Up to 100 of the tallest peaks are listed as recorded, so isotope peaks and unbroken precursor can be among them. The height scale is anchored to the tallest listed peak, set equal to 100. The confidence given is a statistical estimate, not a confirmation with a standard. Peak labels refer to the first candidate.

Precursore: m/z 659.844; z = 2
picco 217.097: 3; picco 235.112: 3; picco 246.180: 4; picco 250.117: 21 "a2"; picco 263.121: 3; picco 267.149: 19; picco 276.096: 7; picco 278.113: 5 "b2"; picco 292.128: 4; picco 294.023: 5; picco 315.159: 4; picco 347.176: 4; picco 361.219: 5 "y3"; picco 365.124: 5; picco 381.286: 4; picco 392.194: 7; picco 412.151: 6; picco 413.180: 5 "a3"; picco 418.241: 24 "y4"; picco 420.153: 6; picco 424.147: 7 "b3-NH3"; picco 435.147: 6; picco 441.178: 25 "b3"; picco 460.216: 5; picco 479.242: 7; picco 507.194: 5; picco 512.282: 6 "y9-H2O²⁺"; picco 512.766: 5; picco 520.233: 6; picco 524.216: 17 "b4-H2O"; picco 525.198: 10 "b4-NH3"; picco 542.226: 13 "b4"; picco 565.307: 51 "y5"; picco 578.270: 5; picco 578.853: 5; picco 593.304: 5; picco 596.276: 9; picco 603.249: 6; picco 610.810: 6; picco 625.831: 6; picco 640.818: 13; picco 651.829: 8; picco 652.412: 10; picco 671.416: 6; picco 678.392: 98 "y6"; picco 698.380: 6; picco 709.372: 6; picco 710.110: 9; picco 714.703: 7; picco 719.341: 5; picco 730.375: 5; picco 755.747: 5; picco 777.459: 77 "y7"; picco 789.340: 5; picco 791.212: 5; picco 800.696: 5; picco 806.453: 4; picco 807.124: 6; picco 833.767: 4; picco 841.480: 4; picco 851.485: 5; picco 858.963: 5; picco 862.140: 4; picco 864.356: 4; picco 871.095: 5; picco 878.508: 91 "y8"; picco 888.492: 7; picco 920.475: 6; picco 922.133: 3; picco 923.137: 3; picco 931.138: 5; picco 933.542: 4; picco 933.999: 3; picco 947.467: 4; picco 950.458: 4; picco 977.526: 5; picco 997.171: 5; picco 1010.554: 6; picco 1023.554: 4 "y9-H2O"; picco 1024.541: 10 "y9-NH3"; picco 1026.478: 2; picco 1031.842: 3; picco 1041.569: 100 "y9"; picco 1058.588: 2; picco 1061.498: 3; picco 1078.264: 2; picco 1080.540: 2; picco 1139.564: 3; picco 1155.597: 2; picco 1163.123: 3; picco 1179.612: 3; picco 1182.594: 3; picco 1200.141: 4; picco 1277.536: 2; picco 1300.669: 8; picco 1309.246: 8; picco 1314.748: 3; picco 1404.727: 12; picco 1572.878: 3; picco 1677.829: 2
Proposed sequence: NYYTVLFGVSR (near certain, 99%)
Formula: C62H91N15O17; Calculated monoisotopic mass: 1317.6717 Da; Share of listed intensity explained: 58%; Bond coverage: 7 of 10; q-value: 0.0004; Measured neutral mass: 1317.673 Da

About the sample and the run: The sample derives from Mus musculus. Enzyme used for proteolysis: trypsin. Mass spectrometer used: timsTOF Pro. Fragment m/z values are singly charged equivalents where a charge could be assigned, and as recorded otherwise.